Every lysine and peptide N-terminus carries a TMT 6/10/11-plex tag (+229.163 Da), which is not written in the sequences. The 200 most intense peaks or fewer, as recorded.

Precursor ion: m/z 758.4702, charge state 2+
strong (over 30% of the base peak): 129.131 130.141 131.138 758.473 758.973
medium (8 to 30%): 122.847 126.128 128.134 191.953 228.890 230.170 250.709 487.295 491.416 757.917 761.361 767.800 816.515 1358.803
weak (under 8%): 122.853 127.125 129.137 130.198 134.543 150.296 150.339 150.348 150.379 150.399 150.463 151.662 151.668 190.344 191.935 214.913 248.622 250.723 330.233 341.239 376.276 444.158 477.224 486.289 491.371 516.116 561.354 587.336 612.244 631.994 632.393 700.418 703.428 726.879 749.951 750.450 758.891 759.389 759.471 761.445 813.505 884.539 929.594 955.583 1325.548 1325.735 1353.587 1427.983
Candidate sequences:
- QQTLLAAANK: 0.99
Mods: only the fixed ones
Chemical formula: C61[13C]8H120N16[15N]2O19
Theoretical neutral mass: 1514.9186 Da
Mass error: +4.8 ppm
Matched intensity: 36%
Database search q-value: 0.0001
Precursor neutral mass: 1514.926 Da
Residues the ladder does not order: Q1-Q2, A8-N9
Peak identities: 126.128 is reporter; 127.125 is reporter; 128.134 is reporter; 129.131 is reporter; 129.137 is reporter; 130.141 is reporter; 131.138 is reporter; 230.170 is intact tag; 330.233 is a1; 376.276 is y1; 486.289 is b2; 561.354 is y3; 587.336 is b3; 632.393 is y4; 700.418 is b4; 703.428 is y5; 749.951 is prec-NH3++; 750.450 is prec-NH3++ 13C; 813.505 is b5; 816.515 is y6; 884.539 is b6; 929.594 is y7; 955.583 is b7

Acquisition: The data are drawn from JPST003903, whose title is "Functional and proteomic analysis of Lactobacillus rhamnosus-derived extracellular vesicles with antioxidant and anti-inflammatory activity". The sample was sourced from Lacticaseibacillus rhamnosus. Cleaved with trypsin. The data were collected using HCD fragmentation.